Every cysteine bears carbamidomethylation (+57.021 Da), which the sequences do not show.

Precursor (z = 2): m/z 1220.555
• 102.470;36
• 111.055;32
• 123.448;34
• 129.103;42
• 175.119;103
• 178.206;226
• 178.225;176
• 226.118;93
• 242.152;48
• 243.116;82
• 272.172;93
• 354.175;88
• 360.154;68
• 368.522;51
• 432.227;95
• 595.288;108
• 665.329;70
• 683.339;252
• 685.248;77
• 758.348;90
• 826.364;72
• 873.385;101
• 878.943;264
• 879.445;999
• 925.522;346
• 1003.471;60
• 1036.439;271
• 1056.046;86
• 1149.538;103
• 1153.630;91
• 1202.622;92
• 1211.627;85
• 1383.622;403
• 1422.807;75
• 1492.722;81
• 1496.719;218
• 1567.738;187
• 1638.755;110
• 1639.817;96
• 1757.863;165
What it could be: {"VNGDDDSVAALSFLYDYYMGPK": "high"}
Elemental formula: C110H158N24O37S
Share of listed intensity explained: 32%
Cleavages seen: 10 of 21
Observed mass: 2439.095 Da
Order taken from the database: V1-V8, S12-F13, M19-K22
Peak identities:
| m/z | ion |
|---|---|
| 129.103 | y1-H2O |
| 242.152 | int. VAA |
| 432.227 | y4 |
| 595.288 | y5 |
| 685.248 | b7-H2O |
| 758.348 | y6 |
| 873.385 | b9 |
| 1036.439 | y8 |
| 1149.538 | y9 |
| 1383.622 | y11 |
| 1496.719 | y12 |
| 1567.738 | b15 |
| 1638.755 | y14 |

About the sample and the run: Sample conditions: run type: standard; material: synthetic tryptic peptide pool. Instrument = Orbitrap Fusion ETD; fragmentation = HCD. These are synthetic peptides, not a digest.